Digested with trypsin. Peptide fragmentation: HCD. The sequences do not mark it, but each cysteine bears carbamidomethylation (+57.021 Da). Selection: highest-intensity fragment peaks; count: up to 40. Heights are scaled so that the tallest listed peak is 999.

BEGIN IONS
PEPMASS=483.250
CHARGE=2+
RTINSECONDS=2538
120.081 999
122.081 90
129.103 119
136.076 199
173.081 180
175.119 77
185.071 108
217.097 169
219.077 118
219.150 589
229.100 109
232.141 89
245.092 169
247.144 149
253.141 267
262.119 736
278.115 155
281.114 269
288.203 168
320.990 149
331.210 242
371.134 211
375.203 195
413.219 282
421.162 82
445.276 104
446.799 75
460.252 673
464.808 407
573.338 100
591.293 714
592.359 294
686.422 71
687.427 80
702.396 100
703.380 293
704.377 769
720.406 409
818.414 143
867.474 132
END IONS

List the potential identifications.
FNLMQ[Deamidated]VGR (very high, 99%)

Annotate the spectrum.
120.081 Imm-F
175.119 y1
232.141 y2
245.092 b2-NH3
262.119 b2
331.210 y3
375.203 b3
460.252 y4
591.293 y5
704.377 y6
818.414 y7

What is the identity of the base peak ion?
At m/z 120.081 the ion is Imm-F, which denotes the immonium ion of phenylalanine.